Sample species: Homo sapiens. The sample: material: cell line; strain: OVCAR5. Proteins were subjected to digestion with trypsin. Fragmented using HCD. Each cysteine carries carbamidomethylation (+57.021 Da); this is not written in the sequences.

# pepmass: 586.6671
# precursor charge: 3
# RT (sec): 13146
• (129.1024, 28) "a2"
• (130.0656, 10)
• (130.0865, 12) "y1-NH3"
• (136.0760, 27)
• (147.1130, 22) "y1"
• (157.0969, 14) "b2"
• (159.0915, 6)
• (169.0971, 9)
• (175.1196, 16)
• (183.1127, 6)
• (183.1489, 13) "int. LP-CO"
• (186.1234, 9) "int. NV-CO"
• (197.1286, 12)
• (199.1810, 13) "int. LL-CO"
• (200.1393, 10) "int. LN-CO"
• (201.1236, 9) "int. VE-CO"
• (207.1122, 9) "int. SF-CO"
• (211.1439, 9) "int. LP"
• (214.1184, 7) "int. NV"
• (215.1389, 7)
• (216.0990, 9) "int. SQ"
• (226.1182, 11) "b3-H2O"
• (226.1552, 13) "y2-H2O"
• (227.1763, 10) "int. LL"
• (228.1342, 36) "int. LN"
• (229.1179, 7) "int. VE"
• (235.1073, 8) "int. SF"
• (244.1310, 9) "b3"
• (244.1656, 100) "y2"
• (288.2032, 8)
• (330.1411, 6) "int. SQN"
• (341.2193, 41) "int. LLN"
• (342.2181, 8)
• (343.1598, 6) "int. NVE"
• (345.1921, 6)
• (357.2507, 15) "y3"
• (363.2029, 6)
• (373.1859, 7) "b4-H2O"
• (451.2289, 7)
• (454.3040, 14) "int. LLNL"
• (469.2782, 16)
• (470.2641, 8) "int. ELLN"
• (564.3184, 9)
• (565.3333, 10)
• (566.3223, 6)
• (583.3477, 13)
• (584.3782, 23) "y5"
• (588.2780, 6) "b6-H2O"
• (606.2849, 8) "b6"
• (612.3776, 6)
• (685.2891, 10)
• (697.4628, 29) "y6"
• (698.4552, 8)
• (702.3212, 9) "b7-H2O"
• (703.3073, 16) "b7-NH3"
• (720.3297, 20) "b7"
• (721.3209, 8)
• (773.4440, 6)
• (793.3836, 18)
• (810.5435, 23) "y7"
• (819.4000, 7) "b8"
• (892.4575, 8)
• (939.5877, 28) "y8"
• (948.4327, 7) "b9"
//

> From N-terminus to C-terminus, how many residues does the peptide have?
Number of residues: 16.

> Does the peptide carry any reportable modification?
No reportable modification.

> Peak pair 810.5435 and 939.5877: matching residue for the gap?
The gap is 129.0442, which matches glutamate (E), residue mass 129.0426.

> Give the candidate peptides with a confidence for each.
{"VGSFSQNVELLNLLPK": 0.99}

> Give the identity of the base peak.
Peak at m/z 244.1656, assigned y2: the last 2 residues (PK), charge 1+.